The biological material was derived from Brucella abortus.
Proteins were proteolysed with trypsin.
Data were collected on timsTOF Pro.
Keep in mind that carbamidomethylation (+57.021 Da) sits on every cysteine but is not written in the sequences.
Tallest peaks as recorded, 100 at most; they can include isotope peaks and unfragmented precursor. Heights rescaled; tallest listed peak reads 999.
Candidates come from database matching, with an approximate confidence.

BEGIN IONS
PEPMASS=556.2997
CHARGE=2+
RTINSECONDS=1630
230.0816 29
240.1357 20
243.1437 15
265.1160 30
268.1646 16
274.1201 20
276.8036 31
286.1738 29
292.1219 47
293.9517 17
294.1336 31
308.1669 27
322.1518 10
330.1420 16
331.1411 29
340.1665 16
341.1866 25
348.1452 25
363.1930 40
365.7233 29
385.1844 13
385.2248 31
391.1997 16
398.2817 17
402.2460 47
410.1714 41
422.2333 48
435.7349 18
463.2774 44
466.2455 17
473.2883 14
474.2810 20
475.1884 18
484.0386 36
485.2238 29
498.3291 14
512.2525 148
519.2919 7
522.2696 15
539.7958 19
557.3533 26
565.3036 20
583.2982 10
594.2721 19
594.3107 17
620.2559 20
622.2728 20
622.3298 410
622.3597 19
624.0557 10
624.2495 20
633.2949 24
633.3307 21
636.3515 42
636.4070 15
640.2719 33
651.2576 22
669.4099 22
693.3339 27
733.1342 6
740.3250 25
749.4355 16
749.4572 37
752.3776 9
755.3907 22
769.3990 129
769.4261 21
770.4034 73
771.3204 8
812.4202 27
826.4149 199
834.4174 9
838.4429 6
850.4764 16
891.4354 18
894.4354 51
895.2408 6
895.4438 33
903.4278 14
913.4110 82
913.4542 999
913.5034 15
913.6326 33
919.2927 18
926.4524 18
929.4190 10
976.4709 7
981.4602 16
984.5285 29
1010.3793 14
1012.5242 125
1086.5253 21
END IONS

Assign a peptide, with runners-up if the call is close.
1) VVSGFGYQVR (0.99)

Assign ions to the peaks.
402.2460 y3 | 565.3036 y4 | 622.3298 y5 | 769.3990 y6 | 826.4149 y7 | 913.4542 y8 | 1012.5242 y9 | 286.1738 b3 | 385.2248 y3-NH3 | 752.3776 y6-NH3 | 268.1646 b3-H2O | 391.1997 int(YQV) | 770.4034 y6 M+1

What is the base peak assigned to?
The peak at m/z 913.4542 is y8: the last 8 residues (SGFGYQVR), charge 1+.

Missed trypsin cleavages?
Zero missed sites.